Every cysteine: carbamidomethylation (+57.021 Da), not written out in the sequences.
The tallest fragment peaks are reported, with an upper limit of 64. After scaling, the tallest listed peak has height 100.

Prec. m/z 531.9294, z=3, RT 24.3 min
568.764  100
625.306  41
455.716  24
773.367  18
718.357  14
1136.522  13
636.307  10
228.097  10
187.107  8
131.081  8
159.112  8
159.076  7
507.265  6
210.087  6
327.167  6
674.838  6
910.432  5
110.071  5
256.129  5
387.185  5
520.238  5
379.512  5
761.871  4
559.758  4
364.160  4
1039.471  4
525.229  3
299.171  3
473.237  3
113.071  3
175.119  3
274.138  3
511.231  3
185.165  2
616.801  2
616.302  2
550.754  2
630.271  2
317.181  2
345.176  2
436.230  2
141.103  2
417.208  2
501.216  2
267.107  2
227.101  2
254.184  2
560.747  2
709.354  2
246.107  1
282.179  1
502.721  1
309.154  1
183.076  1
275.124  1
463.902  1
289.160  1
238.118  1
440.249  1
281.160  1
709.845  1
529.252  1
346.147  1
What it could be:
* ASSVLPEHHEAFNR	high
Modifications: none
Chemical formula: C69H104N22O22
Calculated monoisotopic mass: 1592.7696 Da
Intensity explained: 88%
Bonds covered: 13 of 13
Precursor neutral mass: 1592.766 Da
Explained peaks:
568.764  100 [y_9++]
625.306  41 [y_10++]
455.716  24 [y_7++]
773.367  18 [y_6]
718.357  14 [y_12++]
1136.522  13 [y_9]
636.307  10 [y_5]
228.097  10 [b_3-H2O]
187.107  8 [internal SV]
131.081  8 [a_2]
159.112  8 [internal SV-CO]
159.076  7 [b_2]
507.265  6 [y_4]
210.087  6 [none]
327.167  6 [b_4-H2O]
674.838  6 [y_11++]
910.432  5 [y_7]
110.071  5 [imm(H)]
256.129  5 [internal SSV-H2O]
387.185  5 [y_6++]
520.238  5 [y_8++]
379.512  5 [none]
761.871  4 [y_13++]
559.758  4 [y_9-H2O++]
364.160  4 [internal PEH]
1039.471  4 [y_8]
525.229  3 [none]
299.171  3 [none]
473.237  3 [none]
113.071  3 [none]
175.119  3 [y_1]
274.138  3 [internal SSV]
511.231  3 [y_8-H2O++]
185.165  2 [none]
616.801  2 [y_10-H2O++ M+1]
616.302  2 [y_10-H2O++]
550.754  2 [none]
630.271  2 [none]
317.181  2 [a_4]
345.176  2 [b_4]
436.230  2 [y_3]
141.103  2 [none]
417.208  2 [none]
501.216  2 [internal PEHH]
267.107  2 [internal EH]
227.101  2 [internal PE]
254.184  2 [none]
560.747  2 [none]
709.354  2 [y_12-H2O++]
246.107  1 [b_3]
282.179  1 [none]
502.721  1 [none]
309.154  1 [none]
183.076  1 [none]
275.124  1 [internal HH]
463.902  1 [none]
289.160  1 [y_2]
238.118  1 [none]
440.249  1 [b_5-H2O]
281.160  1 [none]
709.845  1 [y_12-NH3++]
529.252  1 [none]
346.147  1 [internal PEH-H2O]

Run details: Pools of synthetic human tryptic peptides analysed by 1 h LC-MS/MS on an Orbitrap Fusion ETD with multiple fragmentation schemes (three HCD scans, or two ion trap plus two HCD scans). The sample: run type: standard. Fragmentation type: HCD. Material: synthetic peptides.